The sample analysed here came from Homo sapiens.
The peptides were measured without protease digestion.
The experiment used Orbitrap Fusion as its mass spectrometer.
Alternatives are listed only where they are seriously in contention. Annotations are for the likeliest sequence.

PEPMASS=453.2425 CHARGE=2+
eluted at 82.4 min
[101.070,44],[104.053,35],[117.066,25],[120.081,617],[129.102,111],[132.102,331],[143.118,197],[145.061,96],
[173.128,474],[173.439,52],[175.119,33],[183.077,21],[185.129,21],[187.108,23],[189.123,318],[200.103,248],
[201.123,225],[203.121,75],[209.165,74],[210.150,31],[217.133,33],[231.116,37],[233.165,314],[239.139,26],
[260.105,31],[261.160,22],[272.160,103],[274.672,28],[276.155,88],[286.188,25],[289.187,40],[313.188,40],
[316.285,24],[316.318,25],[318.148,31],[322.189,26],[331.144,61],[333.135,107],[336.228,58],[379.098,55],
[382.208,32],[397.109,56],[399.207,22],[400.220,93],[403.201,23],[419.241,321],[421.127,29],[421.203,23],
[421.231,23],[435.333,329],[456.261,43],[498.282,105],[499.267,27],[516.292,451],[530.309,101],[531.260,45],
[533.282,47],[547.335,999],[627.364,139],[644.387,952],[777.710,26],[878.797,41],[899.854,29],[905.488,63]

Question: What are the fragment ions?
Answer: y1 at 132.102, y2 at 189.123, y3 at 276.155, b2 at 201.123, b3 at 272.160, b4 at 400.220, b5 at 531.260, b4-H2O at 382.208, a2 at 173.128, LAQ internal at 313.188, MVS internal at 318.148, AQM internal at 331.144, immonium Q at 101.070, immonium M at 104.053

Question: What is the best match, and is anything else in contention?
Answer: SLAQMVSGL [near certain, 99%]